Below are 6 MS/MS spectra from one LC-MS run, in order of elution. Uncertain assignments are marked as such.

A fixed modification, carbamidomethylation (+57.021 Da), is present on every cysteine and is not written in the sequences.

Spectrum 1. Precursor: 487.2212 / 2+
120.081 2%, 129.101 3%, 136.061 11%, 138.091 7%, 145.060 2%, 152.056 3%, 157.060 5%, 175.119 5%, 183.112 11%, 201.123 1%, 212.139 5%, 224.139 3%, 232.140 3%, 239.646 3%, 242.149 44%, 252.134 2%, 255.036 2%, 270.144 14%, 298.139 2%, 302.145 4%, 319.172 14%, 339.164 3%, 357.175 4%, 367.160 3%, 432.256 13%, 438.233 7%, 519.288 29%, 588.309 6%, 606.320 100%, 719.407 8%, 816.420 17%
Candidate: SS[+79.9663]ISSISGR 65%; alternatively S[+79.9663]SISSISGR 35%
Peak identities for the first candidate:
mz,ion
145.060,SG internal
157.060,b2-H3PO4
175.119,y1
183.112,IS-H2O internal
201.123,IS internal
232.140,y2
255.036,b2
270.144,b3-H3PO4
302.145,y3-NH3
319.172,y3
357.175,b4-H3PO4
432.256,y4
438.233,precursor-H3PO4++
519.288,y5
588.309,y6-H2O
606.320,y6
719.407,y7

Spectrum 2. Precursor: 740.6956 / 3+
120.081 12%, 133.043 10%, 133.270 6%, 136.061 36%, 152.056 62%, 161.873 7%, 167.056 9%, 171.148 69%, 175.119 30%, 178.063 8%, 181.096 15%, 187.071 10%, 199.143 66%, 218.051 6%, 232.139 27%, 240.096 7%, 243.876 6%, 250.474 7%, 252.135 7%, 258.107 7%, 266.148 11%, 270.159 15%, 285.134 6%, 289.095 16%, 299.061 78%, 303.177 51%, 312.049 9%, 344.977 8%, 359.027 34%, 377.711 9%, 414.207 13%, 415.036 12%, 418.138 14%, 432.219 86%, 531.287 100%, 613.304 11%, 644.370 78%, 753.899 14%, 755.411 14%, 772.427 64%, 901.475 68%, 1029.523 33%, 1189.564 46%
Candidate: VVAPTISS[+79.9663]PVCQEQLVEAGR 60%; alternatively VVAPTIS[+79.9663]SPVCQEQLVEAGR 25%; alternatively VVAPT[+79.9663]ISSPVCQEQLVEAGR 15%
Peak identities for the first candidate:
mz,ion
133.043,C(cam) immonium
171.148,a2
175.119,y1
199.143,b2
232.139,y2
240.096,QE-H2O internal
258.107,QE internal
266.148,y5++
289.095,CQ internal
303.177,y3
377.711,y7-H2O++
414.207,y4-H2O
418.138,CQE internal
432.219,y4
531.287,y5
644.370,y6
755.411,y7-NH3
772.427,y7
901.475,y8
1029.523,y9
1189.564,y10

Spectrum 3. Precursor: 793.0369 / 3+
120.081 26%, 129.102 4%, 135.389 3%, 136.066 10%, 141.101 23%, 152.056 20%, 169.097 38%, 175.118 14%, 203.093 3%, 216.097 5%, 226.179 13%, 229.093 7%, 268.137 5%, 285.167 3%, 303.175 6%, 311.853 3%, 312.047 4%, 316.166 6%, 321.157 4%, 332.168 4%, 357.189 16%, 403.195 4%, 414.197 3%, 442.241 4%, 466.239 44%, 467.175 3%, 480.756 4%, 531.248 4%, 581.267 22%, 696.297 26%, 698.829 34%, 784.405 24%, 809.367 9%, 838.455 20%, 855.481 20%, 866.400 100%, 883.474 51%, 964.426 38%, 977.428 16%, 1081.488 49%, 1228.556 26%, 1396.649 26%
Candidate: QRPYS[+79.9663]VAVPAFSQGLDDYGAR 99%
Peak identities:
mz,ion
120.081,F immonium
141.101,PA-CO internal
169.097,PA internal
175.118,y1
216.097,SQ internal
268.137,b2-NH3
285.167,b2
303.175,y3
316.166,PAF internal
357.189,b6-H3PO4++
403.195,PAFS internal
414.197,QGLD internal
442.241,b8-H3PO4++
466.239,y4
531.248,b9-NH3++
581.267,y5
696.297,y6
698.829,y13++
784.405,b7-H3PO4
809.367,y7
866.400,y8
883.474,b8-H3PO4
964.426,b8-NH3
977.428,y9-NH3
1081.488,y10
1228.556,y11
1396.649,y13

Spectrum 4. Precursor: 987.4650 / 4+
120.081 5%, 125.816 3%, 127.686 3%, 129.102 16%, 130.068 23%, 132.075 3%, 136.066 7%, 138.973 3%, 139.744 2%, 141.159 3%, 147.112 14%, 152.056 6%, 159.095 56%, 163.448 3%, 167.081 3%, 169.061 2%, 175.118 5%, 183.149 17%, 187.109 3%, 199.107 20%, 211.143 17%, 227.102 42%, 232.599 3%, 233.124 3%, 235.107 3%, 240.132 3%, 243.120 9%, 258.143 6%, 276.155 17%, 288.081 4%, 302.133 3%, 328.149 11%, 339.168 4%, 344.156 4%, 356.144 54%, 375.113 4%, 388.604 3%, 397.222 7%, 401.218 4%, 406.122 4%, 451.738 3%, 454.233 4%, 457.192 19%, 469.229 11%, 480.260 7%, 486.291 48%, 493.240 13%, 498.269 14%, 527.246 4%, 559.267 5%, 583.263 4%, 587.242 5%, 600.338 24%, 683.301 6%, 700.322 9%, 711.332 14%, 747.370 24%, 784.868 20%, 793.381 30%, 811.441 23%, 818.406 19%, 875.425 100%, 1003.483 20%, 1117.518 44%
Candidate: SAGQENLETLKS[+79.9663]PETQAPLWTPEEINQGAM[+15.9949]NPLEK 60%; alternatively SAGQENLETLKSPETQAPLWT[+79.9663]PEEINQGAM[+15.9949]NPLEK 15%; alternatively SAGQENLET[+79.9663]LKSPETQAPLWTPEEINQGAM[+15.9949]NPLEK 10%; alternatively SAGQENLETLKSPET[+79.9663]QAPLWTPEEINQGAM[+15.9949]NPLEK 5%
Peak identities for the first candidate:
mz,ion
129.102,y1-H2O
130.068,y2-NH3++
147.112,y1
183.149,PL-CO internal
199.107,TP internal
211.143,PL internal
227.102,PE internal
258.143,y2-H2O
276.155,y2
328.149,PET internal
344.156,b4
356.144,PEE internal
397.222,PLW internal
401.218,LWT internal
457.192,TPEE internal
469.229,PEEI internal
486.291,y4
493.240,y9-H2O++
498.269,PLWT internal
527.246,PETQA internal
559.267,y10++
587.242,b6
600.338,y5
683.301,b7-NH3
700.322,b7
711.332,PEEINQ internal
747.370,y6
784.868,y14-NH3++
793.381,y14++
818.406,y7
875.425,y8
1003.483,y9
1117.518,y10

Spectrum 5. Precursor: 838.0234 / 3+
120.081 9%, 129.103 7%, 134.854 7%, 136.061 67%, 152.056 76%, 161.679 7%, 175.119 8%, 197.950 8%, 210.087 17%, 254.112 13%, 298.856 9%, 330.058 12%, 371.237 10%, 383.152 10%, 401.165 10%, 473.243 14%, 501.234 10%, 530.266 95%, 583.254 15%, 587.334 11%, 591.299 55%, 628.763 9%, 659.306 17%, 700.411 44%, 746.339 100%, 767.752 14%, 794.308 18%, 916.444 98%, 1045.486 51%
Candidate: TLRFS[+79.9663]LCS[+79.9663]DNLEGISEGPSNR 85%; alternatively T[+79.9663]LRFSLCS[+79.9663]DNLEGISEGPSNR 10%
Peak identities for the first candidate:
mz,ion
120.081,F immonium
175.119,y1
371.237,b3
473.243,y4
530.266,y5
628.763,b10-H3PO4++
659.306,y6
700.411,b6-H3PO4
746.339,y7
916.444,y9
1045.486,y10

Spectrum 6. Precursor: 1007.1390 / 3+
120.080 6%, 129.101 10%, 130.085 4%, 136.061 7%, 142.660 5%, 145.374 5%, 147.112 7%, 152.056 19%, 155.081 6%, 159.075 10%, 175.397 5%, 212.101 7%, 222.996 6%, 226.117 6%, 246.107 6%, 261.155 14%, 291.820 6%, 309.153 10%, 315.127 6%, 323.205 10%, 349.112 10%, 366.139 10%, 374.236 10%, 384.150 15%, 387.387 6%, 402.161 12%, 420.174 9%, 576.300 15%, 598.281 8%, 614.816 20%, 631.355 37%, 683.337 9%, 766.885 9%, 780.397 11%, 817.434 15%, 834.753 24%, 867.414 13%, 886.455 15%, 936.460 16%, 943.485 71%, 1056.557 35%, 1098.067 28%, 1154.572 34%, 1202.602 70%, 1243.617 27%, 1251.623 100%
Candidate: TGSSSPPGGPPKPGSQLDSMLGS[+79.9663]LQSDLNK 90%
Peak identities:
mz,ion
129.101,y1-H2O
130.085,y1-NH3
147.112,y1
155.081,PG internal
159.075,b2
212.101,PGG internal
246.107,b3
261.155,y2
309.153,PPGG internal
315.127,b4-H2O
323.205,PPK internal
374.236,y3
402.161,b5-H2O
420.174,b5
576.300,y5
598.281,PGSQLD internal
766.885,b17++
817.434,y7
886.455,y8-H3PO4
936.460,y18-H3PO4++
943.485,y9-H3PO4
1056.557,y10-H3PO4
1154.572,y23-H3PO4++
1251.623,y25-H3PO4++

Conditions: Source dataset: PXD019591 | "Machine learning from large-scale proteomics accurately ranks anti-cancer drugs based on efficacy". Organism(s): Homo sapiens. Sample conditions: material: cancer cell line. Proteolytic enzyme: trypsin. The instrument was Q Exactive Plus.